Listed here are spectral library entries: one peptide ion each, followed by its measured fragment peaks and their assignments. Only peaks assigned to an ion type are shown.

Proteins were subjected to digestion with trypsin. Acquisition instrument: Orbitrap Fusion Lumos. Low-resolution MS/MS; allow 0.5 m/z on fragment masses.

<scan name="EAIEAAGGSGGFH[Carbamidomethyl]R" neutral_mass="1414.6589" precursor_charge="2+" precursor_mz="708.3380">
<mz_array>1215.6 1102.6 1084.5 973.5 955.5 902.5 885.5 831.4 774.4 717.4 699.6 644.1 630.4 608.5 585.3 573.4 551.9 543.0 516.4 514.2 496.2 487.4 443.2 425.3 369.3 314.2 296.2 201.1</mz_array>
<intensity_array>9 66 8 78 8 91 9 100 27 11 54 13 17 21 6 4 18 9 5 10 7 12 7 7 5 12 8 15</intensity_array>
<assignment>"y12" "y11" "y11-H2O" "y10" "y10-H2O" "y9" "y9-NH3" "y8" "y7" "y6" "prec-H2O²⁺" "y13²⁺" "y5" "y12²⁺" "b6" "y4" "y11²⁺" "y11-H2O²⁺" "y3" "b5" "b5-H2O" "y10²⁺" "b4" "b4-H2O" "y2" "b3" "b3-H2O" "b2"</assignment>
</scan>
Probability correct: 85%

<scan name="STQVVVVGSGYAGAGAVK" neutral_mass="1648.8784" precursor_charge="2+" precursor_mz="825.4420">
<mz_array>1404.7 1386.8 1333.8 1234.7 1205.6 1135.7 1036.6 937.5 919.6 880.5 816.7 793.5 736.5 719.5 713.5 614.4 596.5 586.5 573.5 515.3 502.4 497.4 487.4 427.3 416.3 398.3 388.3 374.3 317.2 299.2</mz_array>
<intensity_array>8 9 15 57 10 86 84 100 10 25 75 25 11 7 7 19 9 7 13 29 15 13 7 8 34 7 7 8 20 14</intensity_array>
<assignment>"b16" "b16-H2O" "y15" "y14" "b13" "y13" "y12" "y11" "y11-H2O" "y10" "prec-H2O²⁺" "y9" "y8" "y8-NH3" "b7" "b6" "b6-H2O" "a6" "y7" "b5" "y6" "b5-H2O" "a5" "y5-H2O" "b4" "b4-H2O" "a4" "y4" "b3 or y3" "b3-H2O or y3-H2O"</assignment>
</scan>
Probability correct: 90%